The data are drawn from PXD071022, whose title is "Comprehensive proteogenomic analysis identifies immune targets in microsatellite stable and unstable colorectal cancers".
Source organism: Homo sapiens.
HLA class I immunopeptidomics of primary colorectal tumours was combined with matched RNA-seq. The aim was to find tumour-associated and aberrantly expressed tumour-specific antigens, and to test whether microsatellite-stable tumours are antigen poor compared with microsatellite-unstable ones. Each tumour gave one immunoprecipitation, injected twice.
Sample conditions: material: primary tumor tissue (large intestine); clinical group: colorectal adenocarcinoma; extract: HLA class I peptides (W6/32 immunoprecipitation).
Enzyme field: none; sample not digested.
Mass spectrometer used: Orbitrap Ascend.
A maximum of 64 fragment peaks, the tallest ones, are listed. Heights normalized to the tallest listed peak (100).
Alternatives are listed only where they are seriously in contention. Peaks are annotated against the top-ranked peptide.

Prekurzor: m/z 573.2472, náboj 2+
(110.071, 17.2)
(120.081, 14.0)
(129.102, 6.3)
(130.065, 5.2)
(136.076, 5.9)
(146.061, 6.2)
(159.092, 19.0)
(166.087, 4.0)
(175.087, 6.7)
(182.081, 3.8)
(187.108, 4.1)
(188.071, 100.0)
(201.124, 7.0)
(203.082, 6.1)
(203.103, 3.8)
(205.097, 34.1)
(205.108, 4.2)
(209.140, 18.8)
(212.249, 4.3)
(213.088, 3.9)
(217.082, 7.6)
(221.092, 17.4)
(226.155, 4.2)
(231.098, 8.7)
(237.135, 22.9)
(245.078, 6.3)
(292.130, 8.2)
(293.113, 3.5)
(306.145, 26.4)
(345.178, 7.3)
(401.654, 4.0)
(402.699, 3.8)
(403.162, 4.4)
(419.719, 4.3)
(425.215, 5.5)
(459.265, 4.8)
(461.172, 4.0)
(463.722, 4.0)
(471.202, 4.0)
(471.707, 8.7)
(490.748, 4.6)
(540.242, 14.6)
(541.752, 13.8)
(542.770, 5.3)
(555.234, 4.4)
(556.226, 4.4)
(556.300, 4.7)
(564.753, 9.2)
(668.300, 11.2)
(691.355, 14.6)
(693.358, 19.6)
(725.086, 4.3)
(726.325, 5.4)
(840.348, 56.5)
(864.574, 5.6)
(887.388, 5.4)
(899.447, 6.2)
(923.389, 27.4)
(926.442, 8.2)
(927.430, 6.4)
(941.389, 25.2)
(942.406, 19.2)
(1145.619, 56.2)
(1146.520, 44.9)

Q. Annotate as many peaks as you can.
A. 205.097 [y1] | 306.145 [y2] | 237.135 [b2] | 425.215 [b4] | 540.242 [b5] | 668.300 [b6] | 840.348 [b8] | 941.389 [b9] | 471.202 [b9^2] | 403.162 [y3-H2O] | 923.389 [b9-H2O] | 209.140 [a2] | 110.071 [immonium H] | 159.092 [immonium W]

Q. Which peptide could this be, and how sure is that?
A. HVSTDQGDTW
Est. probability: 99%

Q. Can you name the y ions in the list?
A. y1 and y2.

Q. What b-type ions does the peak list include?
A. b2, b4, b5, b6, b8 and b9.